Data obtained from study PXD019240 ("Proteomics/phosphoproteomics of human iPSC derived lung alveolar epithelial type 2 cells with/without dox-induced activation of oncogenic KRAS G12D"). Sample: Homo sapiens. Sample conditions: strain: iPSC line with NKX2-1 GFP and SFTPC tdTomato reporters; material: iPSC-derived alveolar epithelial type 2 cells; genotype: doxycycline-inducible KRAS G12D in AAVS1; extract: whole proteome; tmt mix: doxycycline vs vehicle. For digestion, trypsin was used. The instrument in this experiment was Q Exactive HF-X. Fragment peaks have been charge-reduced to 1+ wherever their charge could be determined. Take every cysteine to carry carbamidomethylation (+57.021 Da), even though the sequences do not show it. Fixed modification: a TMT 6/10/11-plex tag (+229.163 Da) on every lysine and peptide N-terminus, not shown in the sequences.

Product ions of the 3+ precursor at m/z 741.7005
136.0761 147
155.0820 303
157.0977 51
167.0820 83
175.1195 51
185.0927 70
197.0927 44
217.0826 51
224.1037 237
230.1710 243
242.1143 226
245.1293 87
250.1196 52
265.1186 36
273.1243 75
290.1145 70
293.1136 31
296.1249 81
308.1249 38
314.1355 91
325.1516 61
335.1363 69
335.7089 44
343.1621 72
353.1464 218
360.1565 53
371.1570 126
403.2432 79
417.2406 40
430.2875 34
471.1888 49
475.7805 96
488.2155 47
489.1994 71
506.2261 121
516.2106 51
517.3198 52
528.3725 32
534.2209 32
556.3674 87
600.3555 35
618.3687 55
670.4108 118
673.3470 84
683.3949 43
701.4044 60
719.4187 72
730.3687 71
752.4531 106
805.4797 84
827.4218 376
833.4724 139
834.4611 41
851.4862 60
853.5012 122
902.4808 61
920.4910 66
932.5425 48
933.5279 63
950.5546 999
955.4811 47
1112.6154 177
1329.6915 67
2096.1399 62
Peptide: SLSTTNSSSSSGAPGPCGLAR
Reliability: very high, 99%
Chemical formula: C86[13C]4H152N27[15N]O35S
Theoretical neutral mass: 2222.0800 Da
Share of listed intensity explained: 20%
Backbone bonds with an ion: 10 of 20
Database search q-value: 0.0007
Protein's organism: Homo sapiens
Identified fragments: 175.1195 y1; 230.1710 whole tag; 430.2875 b2; 517.3198 b3; 600.3555 b4-H2O; 618.3687 b4; 673.3470 y6; 701.4044 b5-H2O; 719.4187 b5; 730.3687 y7; 827.4218 y8; 902.4808 b7-H2O; 920.4910 b7; 955.4811 y10